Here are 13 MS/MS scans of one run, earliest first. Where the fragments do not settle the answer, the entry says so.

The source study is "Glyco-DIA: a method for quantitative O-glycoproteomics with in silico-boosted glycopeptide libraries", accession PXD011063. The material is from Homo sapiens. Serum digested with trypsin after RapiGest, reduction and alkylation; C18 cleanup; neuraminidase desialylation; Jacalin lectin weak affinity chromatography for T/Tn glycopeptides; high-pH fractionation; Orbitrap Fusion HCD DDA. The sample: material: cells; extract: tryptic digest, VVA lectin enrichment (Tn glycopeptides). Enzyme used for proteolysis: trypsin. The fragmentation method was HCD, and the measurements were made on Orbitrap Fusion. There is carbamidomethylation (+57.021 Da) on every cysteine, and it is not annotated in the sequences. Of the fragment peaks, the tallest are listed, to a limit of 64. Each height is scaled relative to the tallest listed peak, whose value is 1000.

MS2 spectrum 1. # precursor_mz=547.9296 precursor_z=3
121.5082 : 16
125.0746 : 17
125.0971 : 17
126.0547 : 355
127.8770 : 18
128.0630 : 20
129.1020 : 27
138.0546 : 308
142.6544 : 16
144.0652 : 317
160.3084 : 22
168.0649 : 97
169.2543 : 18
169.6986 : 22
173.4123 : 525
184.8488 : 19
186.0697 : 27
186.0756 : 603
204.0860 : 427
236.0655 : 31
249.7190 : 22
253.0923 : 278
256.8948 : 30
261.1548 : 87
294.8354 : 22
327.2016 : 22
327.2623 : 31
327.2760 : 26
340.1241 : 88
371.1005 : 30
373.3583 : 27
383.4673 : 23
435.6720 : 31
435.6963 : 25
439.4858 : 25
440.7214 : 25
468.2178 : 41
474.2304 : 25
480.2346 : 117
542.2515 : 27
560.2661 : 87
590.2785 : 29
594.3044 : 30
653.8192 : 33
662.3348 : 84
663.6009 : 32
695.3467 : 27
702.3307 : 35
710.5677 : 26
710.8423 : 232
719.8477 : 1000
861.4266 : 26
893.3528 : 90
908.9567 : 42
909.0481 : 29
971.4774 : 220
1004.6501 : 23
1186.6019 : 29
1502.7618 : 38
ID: DHSKPISNPSDNK with O-linked sugar of composition HexNAc1 (+203.079 Da) (unlocalised)
P(correct): 0.90
Explained peaks: 261.15 [y2], 560.27 [y5], 971.48 [y9], 1186.60 [y11], 662.33 [y12^2], 253.09 [b2], 340.12 [b3], 468.22 [b4], 129.10 [y1-18], 542.25 [y5-18], 653.82 [y12-17^2], 861.43 [b8-18], 480.23 [b9-17^2], 138.05 [HexNAc fragment], 144.07 [HexNAc fragment], 168.06 [HexNAc-2H2O], 186.08 [HexNAc-H2O], 204.09 [HexNAc], 719.85 [Y0^2]

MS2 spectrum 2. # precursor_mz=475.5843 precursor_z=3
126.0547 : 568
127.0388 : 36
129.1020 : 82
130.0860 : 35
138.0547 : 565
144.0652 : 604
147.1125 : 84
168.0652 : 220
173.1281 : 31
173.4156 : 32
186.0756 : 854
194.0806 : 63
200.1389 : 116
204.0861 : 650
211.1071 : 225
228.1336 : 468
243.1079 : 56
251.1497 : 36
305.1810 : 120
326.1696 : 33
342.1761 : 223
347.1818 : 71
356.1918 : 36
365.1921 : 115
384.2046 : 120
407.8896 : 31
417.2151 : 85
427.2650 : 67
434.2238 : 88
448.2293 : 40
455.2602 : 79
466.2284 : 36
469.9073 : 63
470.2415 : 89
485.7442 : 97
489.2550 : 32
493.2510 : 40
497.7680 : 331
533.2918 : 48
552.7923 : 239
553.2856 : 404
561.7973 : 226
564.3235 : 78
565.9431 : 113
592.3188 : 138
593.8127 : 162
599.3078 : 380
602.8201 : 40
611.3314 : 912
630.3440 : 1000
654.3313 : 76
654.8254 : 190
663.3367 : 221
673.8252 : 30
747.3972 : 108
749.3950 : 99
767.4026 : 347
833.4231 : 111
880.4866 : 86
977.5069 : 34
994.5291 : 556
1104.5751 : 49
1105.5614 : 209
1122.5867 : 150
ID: VQNIHPVES(+203.08)AK
P(correct): 0.90
Calculated monoisotopic mass: 1423.7307 Da
Precursor mass error: +0.3 ppm
Share of listed intensity explained: 79%
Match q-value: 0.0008
Explained peaks: 147.11 [y1], 305.18 [y3], 434.22 [y4], 533.29 [y5], 630.34 [y6], 767.40 [y7], 384.20 [y7^2], 880.49 [y8], 994.53 [y9], 497.77 [y9^2], 1122.59 [y10], 561.80 [y10^2], 228.13 [b2], 342.18 [b3], 455.26 [b4], 592.32 [b5], 129.10 [y1-18], 130.09 [y1-17], 749.40 [y7-18], 977.51 [y9-17], 489.26 [y9-17^2], 1104.58 [y10-18], 1105.56 [y10-17], 552.79 [y10-18^2], 553.29 [y10-17^2], 211.11 [b2-17], 200.14 [a2], 427.27 [a4], 564.32 [a5], 138.05 [HexNAc fragment], 144.07 [HexNAc fragment], 168.07 [HexNAc-2H2O], 186.08 [HexNAc-H2O], 204.09 [HexNAc], 407.89 [Y0^3], 611.33 [Y0^2], 243.11 [internal QN], 251.15 [internal IH], 326.17 [internal PVE], 356.19 [internal QNI], 365.19 [internal NIH], 493.25 [internal QNIH]

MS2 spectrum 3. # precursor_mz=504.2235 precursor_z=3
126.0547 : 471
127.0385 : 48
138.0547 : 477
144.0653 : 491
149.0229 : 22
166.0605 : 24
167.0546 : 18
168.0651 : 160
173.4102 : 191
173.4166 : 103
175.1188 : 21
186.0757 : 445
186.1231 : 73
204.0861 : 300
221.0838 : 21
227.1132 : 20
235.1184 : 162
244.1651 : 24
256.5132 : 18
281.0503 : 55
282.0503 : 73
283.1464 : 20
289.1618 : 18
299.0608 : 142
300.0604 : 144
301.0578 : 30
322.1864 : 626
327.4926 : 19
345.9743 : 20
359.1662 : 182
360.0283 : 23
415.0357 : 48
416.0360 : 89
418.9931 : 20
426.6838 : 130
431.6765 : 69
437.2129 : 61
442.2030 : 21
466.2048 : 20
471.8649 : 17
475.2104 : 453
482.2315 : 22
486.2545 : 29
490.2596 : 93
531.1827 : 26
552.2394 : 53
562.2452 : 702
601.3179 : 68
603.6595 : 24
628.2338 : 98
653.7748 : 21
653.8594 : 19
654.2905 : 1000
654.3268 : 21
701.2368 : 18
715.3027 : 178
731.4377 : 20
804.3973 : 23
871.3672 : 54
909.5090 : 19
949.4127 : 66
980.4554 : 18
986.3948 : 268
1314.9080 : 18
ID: S(+203.08)RDPHYDDFR
P(correct): 0.90
Calculated monoisotopic mass: 1509.6484 Da
Precursor mass error: +0.2 ppm
Share of listed intensity explained: 64%
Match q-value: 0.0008
Explained peaks: 175.12 [y1], 322.19 [y2], 437.21 [y3], 552.24 [y4], 715.30 [y5], 426.68 [y6^2], 949.41 [y7], 475.21 [y7^2], 359.17 [b3], 871.37 [b7], 986.39 [b8], 466.20 [y7-18^2], 227.11 [b2-17], 138.05 [HexNAc fragment], 144.07 [HexNAc fragment], 168.07 [HexNAc-2H2O], 186.08 [HexNAc-H2O], 204.09 [HexNAc], 654.29 [Y0^2], 235.12 [internal PH], 531.18 [internal HYDD], 628.23 [internal PHYDD]

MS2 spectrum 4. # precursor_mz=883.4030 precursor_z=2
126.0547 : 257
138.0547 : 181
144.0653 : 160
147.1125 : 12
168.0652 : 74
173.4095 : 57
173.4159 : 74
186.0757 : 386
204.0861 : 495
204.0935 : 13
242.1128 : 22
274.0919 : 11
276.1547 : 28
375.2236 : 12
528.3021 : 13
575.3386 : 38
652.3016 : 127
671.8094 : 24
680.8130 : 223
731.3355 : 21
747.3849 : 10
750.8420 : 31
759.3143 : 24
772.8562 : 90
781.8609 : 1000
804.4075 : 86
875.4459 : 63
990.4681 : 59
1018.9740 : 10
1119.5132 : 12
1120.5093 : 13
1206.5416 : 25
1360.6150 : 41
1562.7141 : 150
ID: TTGPSEDAGGDSLVEK and O-linked sugar of composition HexNAc1 (+203.079 Da), position not fixed by the fragments
P(correct): 0.90
Explained peaks: 147.11 [y1], 276.15 [y2], 375.22 [y3], 575.34 [y5], 747.38 [y7], 804.41 [y8], 875.45 [y9], 990.47 [y10], 1119.51 [y11], 1206.54 [y12], 652.30 [y13^2], 1360.62 [y14], 680.81 [y14^2], 731.34 [y15^2], 759.31 [b8], 671.81 [y14-18^2], 242.11 [b3-18], 138.05 [HexNAc fragment], 144.07 [HexNAc fragment], 168.07 [HexNAc-2H2O], 186.08 [HexNAc-H2O], 204.09 [HexNAc], 781.86 [Y0^2], 1562.71 [Y0], 1120.51 [y11 13C]

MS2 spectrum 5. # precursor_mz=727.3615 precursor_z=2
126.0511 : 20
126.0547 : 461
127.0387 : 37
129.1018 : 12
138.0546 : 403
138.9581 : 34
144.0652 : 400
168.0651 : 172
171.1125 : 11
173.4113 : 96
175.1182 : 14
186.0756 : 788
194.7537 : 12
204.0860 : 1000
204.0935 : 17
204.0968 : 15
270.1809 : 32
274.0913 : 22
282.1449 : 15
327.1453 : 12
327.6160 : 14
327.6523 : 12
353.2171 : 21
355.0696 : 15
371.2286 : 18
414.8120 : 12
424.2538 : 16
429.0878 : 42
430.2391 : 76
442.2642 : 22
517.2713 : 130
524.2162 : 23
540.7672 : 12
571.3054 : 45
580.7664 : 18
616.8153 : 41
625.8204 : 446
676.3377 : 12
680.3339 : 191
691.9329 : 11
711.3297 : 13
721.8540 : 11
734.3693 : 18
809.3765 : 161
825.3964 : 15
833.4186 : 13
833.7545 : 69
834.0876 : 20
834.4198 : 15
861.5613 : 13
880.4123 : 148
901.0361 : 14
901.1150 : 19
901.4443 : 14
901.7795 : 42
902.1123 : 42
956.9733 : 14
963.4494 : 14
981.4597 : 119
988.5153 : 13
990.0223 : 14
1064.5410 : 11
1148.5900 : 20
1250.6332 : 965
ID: LGVTAEYSPASR and O-linked sugar of composition HexNAc1 (+203.079 Da), position not fixed by the fragments
P(correct): 0.90
Explained peaks: 175.12 [y1], 430.24 [y4], 517.27 [y5], 680.33 [y6], 809.38 [y7], 880.41 [y8], 981.46 [y9], 540.77 [y10^2], 171.11 [b2], 270.18 [b3], 371.23 [b4], 442.26 [b5], 571.31 [b6], 734.37 [b7], 963.45 [y9-18], 353.22 [b4-18], 424.25 [b5-18], 138.05 [HexNAc fragment], 144.07 [HexNAc fragment], 168.07 [HexNAc-2H2O], 186.08 [HexNAc-H2O], 204.09 [HexNAc], 625.82 [Y0^2], 1250.63 [Y0]

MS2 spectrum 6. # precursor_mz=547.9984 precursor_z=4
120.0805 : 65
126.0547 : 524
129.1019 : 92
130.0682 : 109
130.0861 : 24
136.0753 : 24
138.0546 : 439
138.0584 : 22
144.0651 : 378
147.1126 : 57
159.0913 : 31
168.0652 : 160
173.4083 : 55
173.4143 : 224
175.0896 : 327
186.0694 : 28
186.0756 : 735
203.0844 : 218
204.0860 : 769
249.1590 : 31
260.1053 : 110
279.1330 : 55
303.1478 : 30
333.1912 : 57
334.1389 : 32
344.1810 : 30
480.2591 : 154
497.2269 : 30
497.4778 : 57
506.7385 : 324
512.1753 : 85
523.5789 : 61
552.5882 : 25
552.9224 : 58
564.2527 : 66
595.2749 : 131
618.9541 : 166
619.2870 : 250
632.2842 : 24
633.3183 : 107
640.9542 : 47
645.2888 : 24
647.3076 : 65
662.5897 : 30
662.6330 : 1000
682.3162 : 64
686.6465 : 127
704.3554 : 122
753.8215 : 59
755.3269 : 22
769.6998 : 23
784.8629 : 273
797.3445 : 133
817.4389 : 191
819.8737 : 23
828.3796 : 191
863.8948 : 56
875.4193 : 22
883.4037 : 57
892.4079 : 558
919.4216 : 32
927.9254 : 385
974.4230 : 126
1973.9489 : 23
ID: MAGASPTKDDSKDSDFWK with O-linked sugar of composition HexNAc1 (+203.079 Da) (unlocalised)
P(correct): 0.90
Explained peaks: 147.11 [y1], 333.19 [y2], 480.26 [y3], 682.32 [y5], 797.34 [y6], 506.74 [y8^2], 564.25 [y9^2], 784.86 [y13^2], 523.58 [y13^3], 828.38 [y14^2], 552.59 [y14^3], 863.89 [y15^2], 892.41 [y16^2], 927.93 [y17^2], 618.95 [y17^3], 203.08 [b2], 260.11 [b3], 974.42 [b10], 595.27 [b12^2], 753.82 [b15^2], 129.10 [y1-18], 130.09 [y1-17], 883.40 [y16-18^2], 919.42 [y17-17^2], 175.09 [a2], 138.05 [HexNAc fragment], 144.07 [HexNAc fragment], 168.07 [HexNAc-2H2O], 186.08 [HexNAc-H2O], 204.09 [HexNAc], 662.63 [Y0^3], 120.08 [Imm-F], 159.09 [Imm-W], 619.29 [y17^3 13C]

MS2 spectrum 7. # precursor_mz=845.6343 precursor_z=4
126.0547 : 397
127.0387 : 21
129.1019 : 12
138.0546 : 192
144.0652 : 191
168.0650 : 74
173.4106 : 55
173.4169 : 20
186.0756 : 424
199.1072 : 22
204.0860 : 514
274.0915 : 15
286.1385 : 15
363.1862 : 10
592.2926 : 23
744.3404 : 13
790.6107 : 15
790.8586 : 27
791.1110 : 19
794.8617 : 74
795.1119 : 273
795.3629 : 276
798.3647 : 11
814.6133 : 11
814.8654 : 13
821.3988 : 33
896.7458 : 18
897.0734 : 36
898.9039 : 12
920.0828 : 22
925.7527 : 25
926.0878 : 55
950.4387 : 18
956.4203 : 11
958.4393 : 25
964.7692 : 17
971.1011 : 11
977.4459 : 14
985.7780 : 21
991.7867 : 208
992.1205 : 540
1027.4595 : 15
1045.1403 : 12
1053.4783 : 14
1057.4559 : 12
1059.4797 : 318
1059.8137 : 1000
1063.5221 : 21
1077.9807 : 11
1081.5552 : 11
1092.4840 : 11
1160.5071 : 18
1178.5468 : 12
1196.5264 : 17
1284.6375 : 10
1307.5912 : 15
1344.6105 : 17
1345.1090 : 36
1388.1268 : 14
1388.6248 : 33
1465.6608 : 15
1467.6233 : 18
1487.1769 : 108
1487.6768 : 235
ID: TPSPTVAHESNWAKCEDLETQTQSEK, carrying O-linked sugar of composition HexNAc2 (+406.159 Da) at an undetermined site
P(correct): 0.90
Explained peaks: 363.19 [y3], 592.29 [y5], 821.40 [y7], 950.44 [y8], 1063.52 [y9], 1178.55 [y10], 1467.62 [y12], 798.36 [y13^2], 1027.46 [y17^2], 1160.51 [y19^2], 1344.61 [y23^2], 896.75 [y23^3], 1388.13 [y24^2], 925.75 [y24^3], 199.11 [b2], 286.14 [b3], 1307.59 [b12], 129.10 [y1-18], 138.05 [HexNAc fragment], 144.07 [HexNAc fragment], 168.07 [HexNAc-2H2O], 186.08 [HexNAc-H2O], 204.09 [HexNAc], 794.86 [Y1^4], 991.79 [Y0^3], 1059.48 [Y1^3], 1487.18 [Y0^2], 897.07 [y23^3 13C], 926.09 [y24^3 13C], 992.12 [Y0^3 13C], 1059.81 [Y1^3 13C], 1345.11 [y23^2 13C], 1388.62 [y24^2 13C], 1487.68 [Y0^2 13C]

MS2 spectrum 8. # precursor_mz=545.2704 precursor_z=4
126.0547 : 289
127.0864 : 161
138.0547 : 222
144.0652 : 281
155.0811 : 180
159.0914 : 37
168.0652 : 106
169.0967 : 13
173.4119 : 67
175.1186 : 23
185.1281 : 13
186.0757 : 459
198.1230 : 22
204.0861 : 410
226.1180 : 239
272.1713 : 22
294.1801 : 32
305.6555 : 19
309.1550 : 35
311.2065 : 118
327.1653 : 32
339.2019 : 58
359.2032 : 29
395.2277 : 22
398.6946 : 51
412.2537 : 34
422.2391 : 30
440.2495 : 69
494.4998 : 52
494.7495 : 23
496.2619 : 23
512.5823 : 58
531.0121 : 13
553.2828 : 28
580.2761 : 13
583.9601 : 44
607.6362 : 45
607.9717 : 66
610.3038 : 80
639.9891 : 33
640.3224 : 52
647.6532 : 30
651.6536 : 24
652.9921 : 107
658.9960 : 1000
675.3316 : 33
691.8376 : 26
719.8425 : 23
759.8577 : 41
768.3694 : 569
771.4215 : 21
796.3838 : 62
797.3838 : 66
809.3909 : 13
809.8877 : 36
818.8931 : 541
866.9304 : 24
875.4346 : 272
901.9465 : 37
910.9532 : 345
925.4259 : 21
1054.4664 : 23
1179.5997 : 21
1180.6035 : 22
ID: GPALTPIRDEEWGGHSPR plus O-linked sugar of composition HexNAc1 (+203.079 Da), site not determined
P(correct): 0.90
Explained peaks: 175.12 [y1], 272.17 [y2], 359.20 [y3], 496.26 [y4], 553.28 [y5], 610.30 [y6], 305.66 [y6^2], 796.38 [y7], 398.69 [y7^2], 925.43 [y8], 1054.47 [y9], 719.84 [y12^2], 768.37 [y13^2], 512.58 [y13^3], 818.89 [y14^2], 875.43 [y15^2], 583.96 [y15^3], 910.95 [y16^2], 607.64 [y16^3], 639.99 [y17^3], 155.08 [b2], 226.12 [b3], 339.20 [b4], 440.25 [b5], 1179.60 [b11], 759.86 [y13-17^2], 809.89 [y14-18^2], 901.95 [y16-18^2], 422.24 [b5-18], 127.09 [a2], 198.12 [a3], 311.21 [a4], 412.25 [a5], 138.05 [HexNAc fragment], 144.07 [HexNAc fragment], 168.07 [HexNAc-2H2O], 186.08 [HexNAc-H2O], 204.09 [HexNAc], 494.50 [Y0^4], 659.00 [Y0^3], 169.10 [internal PA], 185.13 [internal AL], 159.09 [Imm-W], 494.75 [Y0^4 13C], 607.97 [y16^3 13C], 640.32 [y17^3 13C], 1180.60 [b11 13C]

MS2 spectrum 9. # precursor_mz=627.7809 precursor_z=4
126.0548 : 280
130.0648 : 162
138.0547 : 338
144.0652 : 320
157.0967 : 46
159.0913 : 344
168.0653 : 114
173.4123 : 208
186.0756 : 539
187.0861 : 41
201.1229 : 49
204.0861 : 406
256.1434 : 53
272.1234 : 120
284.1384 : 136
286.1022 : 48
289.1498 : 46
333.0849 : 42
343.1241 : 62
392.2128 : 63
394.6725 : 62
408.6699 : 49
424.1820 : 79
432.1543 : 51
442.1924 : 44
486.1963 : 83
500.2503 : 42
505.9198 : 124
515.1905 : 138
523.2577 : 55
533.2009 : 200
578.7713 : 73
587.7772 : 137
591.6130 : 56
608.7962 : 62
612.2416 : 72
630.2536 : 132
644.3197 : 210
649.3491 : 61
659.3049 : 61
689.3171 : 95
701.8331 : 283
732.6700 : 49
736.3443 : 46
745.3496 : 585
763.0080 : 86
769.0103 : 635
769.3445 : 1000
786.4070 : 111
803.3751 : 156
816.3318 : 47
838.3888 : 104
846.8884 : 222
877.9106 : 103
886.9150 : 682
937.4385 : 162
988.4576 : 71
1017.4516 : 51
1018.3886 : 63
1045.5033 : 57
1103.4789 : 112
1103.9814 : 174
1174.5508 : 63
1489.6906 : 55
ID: VGDCTPWSDIECVHKESGTK and O-linked sugar of composition HexNAc1 (+203.079 Da), position not fixed by the fragments
P(correct): 0.90
Explained peaks: 392.21 [y4], 649.35 [y6], 786.41 [y7], 1045.50 [y9], 523.26 [y9^2], 1174.55 [y10], 587.78 [y10^2], 644.32 [y11^2], 701.83 [y12^2], 1489.69 [y13], 745.35 [y13^2], 838.39 [y14^2], 886.92 [y15^2], 591.61 [y15^3], 937.44 [y16^2], 1017.45 [y17^2], 1103.48 [y19^2], 157.10 [b2], 272.12 [b3], 432.15 [b4], 533.20 [b5], 630.25 [b6], 816.33 [b7], 1018.39 [b9], 578.77 [y10-18^2], 736.34 [y13-18^2], 877.91 [y15-18^2], 515.19 [b5-18], 612.24 [b6-18], 138.05 [HexNAc fragment], 144.07 [HexNAc fragment], 168.07 [HexNAc-2H2O], 186.08 [HexNAc-H2O], 204.09 [HexNAc], 769.01 [Y0^3], 256.14 [internal PW-28], 284.14 [internal PW], 333.08 [internal GDC], 486.20 [internal PWSD], 159.09 [Imm-W], 769.34 [Y0^3 13C], 1103.98 [y19^2 13C]

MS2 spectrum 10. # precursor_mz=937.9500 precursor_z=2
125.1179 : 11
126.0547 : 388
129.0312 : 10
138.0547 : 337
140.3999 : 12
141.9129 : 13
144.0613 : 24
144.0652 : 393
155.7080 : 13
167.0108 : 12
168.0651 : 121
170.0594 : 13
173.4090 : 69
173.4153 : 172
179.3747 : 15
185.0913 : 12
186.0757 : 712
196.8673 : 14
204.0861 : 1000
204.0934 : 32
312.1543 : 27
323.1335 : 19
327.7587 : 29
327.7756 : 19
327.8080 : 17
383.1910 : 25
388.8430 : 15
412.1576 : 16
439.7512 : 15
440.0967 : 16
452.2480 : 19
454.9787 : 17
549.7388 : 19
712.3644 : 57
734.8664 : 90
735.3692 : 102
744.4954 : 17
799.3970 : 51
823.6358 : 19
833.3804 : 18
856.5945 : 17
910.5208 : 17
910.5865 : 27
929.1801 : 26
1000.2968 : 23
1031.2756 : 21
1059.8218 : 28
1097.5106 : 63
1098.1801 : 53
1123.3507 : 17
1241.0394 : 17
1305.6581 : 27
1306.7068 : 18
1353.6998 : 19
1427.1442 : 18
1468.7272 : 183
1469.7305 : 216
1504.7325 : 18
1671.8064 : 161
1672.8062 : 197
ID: DPVASSLSPYFGTK and O-linked sugar of composition HexNAc2 (+406.159 Da), position not fixed by the fragments
P(correct): 0.90
Explained peaks: 452.25 [y4], 712.36 [y6], 799.40 [y7], 1353.70 [y13], 312.15 [b3], 383.19 [b4], 185.09 [a2], 138.05 [HexNAc fragment], 144.07 [HexNAc fragment], 168.07 [HexNAc-2H2O], 186.08 [HexNAc-H2O], 204.09 [HexNAc], 734.87 [Y0^2], 1468.73 [Y0], 1671.81 [Y1], 735.37 [Y0^2 13C], 1469.73 [Y0 13C], 1672.81 [Y1 13C]

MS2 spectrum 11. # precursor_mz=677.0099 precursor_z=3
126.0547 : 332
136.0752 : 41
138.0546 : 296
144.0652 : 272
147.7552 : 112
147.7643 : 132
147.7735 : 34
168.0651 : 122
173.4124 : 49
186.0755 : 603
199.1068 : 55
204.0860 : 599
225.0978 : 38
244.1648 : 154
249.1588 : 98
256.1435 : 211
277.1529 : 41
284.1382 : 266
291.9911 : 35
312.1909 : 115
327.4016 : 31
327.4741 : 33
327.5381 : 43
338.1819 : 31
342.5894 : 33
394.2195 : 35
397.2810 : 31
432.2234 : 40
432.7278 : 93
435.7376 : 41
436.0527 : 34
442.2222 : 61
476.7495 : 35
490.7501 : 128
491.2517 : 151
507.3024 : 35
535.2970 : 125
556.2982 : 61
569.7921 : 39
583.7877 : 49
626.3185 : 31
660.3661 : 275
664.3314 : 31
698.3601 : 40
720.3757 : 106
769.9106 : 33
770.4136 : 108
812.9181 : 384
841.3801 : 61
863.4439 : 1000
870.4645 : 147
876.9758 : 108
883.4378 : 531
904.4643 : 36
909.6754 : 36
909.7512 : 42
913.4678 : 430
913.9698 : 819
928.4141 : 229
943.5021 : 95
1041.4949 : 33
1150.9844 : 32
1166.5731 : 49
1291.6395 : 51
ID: none found

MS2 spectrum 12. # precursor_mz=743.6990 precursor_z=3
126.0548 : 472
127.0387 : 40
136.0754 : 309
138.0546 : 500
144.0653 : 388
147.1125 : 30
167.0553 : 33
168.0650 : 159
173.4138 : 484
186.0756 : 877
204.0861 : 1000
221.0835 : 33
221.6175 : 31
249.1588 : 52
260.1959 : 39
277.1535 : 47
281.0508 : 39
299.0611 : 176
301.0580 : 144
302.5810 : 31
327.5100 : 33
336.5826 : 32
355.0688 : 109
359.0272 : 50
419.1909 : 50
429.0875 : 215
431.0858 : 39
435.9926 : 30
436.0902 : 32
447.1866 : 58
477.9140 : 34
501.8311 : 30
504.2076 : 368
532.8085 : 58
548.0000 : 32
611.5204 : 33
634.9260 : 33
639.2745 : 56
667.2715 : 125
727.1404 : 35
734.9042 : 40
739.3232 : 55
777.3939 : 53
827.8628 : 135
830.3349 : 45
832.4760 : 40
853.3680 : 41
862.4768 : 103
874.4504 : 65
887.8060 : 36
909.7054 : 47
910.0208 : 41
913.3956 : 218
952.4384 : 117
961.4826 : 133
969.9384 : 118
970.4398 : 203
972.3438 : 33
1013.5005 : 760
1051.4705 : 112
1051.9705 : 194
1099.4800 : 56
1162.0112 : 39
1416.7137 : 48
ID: TEEIHENVISPSDLSDIK + O-linked sugar of composition HexNAc1 (+203.079 Da) (site open)
P(correct): 0.90
Explained peaks: 147.11 [y1], 260.20 [y2], 777.39 [y7], 874.45 [y8], 961.48 [y9], 1416.71 [y13], 739.32 [b6], 853.37 [b7], 952.44 [b8], 138.05 [HexNAc fragment], 144.07 [HexNAc fragment], 168.07 [HexNAc-2H2O], 186.08 [HexNAc-H2O], 204.09 [HexNAc], 1013.50 [Y0^2]

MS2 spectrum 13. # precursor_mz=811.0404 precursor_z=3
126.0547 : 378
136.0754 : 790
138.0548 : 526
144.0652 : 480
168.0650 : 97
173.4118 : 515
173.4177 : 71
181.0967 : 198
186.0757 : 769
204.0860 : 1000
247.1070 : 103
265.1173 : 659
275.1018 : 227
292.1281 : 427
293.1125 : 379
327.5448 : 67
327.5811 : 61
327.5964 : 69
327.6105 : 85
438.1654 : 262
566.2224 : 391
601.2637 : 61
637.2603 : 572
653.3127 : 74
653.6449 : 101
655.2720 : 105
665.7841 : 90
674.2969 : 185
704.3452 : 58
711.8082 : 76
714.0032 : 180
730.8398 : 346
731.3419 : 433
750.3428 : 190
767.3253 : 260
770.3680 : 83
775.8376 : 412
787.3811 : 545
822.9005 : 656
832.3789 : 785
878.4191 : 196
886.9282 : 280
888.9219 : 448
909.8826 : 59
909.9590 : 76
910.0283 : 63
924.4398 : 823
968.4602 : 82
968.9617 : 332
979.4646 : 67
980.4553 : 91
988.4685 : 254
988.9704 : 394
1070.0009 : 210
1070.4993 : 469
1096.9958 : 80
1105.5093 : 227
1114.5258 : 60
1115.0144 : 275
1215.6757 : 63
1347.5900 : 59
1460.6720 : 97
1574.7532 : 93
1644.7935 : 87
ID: no peptide assigned